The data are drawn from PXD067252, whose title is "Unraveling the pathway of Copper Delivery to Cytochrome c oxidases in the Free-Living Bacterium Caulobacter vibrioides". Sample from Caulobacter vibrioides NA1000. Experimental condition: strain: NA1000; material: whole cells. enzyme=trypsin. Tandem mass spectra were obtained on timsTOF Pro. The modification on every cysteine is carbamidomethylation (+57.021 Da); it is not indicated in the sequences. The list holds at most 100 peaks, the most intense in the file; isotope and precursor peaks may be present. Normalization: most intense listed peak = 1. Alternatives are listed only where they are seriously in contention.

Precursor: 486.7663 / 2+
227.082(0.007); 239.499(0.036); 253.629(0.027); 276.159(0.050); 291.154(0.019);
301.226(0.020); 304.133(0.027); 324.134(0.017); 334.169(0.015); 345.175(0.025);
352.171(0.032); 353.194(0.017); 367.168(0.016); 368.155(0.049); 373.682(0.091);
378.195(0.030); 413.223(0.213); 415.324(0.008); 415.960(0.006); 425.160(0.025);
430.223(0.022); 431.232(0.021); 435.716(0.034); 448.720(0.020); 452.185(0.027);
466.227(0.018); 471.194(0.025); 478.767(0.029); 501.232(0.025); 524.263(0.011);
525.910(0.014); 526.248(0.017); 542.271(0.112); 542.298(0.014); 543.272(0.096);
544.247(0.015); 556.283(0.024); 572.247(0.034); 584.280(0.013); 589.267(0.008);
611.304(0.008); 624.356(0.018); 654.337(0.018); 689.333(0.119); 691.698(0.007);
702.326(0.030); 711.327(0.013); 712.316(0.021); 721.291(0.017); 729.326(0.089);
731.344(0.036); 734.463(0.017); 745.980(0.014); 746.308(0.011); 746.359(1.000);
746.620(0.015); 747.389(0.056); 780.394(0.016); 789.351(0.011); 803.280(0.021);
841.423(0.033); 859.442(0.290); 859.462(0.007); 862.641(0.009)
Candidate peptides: {"LLGFEHTR": "99%"}
Modifications: none
Elemental formula: C44H69N13O12
Share of listed intensity explained: 65%
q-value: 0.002
Organism: Caulobacter vibrioides
Precursor neutral mass: 971.518 Da
Specificity: one end was not made by the enzyme
Order taken from the database: H6-R8
Fragment matches:
- 345.175: y5²⁺
- 368.155: EHT internal
- 373.682: y6²⁺
- 413.223: y3
- 430.223: y7²⁺
- 524.263: y4-H2O
- 542.271: y4
- 542.298: b5-H2O
- 689.333: y5
- 729.326: y6-NH3
- 746.359: y6
- 780.394: b7-H2O
- 841.423: y7-H2O
- 859.442: y7